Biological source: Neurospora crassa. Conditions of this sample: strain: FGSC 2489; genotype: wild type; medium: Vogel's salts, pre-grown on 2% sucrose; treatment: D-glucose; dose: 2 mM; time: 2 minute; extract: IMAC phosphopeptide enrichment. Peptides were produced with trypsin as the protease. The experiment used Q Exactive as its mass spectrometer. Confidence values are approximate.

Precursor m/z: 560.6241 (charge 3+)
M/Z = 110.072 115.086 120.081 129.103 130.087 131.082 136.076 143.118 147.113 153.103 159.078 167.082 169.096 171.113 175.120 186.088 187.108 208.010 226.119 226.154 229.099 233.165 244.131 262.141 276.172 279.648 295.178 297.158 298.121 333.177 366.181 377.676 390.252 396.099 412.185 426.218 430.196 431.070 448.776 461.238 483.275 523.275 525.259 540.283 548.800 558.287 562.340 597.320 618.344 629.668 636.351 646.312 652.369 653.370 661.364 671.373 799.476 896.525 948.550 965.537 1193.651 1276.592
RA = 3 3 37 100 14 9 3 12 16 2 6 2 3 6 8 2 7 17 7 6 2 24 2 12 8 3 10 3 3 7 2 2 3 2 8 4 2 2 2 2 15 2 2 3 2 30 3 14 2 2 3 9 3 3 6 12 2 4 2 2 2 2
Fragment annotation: y(1) +K 147.113; y(2) +D 262.141; y(3) +A 333.177; y(5) +GA 461.238; y(6) +P 558.287; y(6) 2+ 279.648; y(7) +L 671.373; y(8) +K 799.476; y(9) +P 896.525; y(12) 2+ +PMS(+79.97) 646.312; y(1)-H2O 129.103; y(1)-NH3 130.087; y(2)-H2O 244.131; y(6)-H2O 540.283; y(7)-H2O 653.370; y(10)-H3PO4 965.537; y(10)-H3PO4 2+ 483.275; y(11)-H3PO4 2+ 548.800; y(12)-H3PO4 1193.651; y(12)-H3PO4 2+ 597.320; y(13)-H3PO4 2+ 661.364; a(2) 233.165; internal PGA 226.119; internal KP 226.154; internal PM 229.099; internal FK 276.172; internal PGAA 297.158; internal PMS(+79.97) 396.099; internal PGAAD 412.185; Imm-F 120.081
Leading candidate: IFKPMS(+79.97)PKLPGAADK
P(correct): 99%
Alternatives: none close
Molecular formula: C74H123N18O22PS
Theoretical neutral mass: 1678.8518 Da
Precursor error: -0.8 ppm
Intensity explained: 73%
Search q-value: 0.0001
Source protein: Fso1 (so, Q7SDK1)
Residues: 34-48
Species: Neurospora crassa
Precursor neutral mass: 1678.850 Da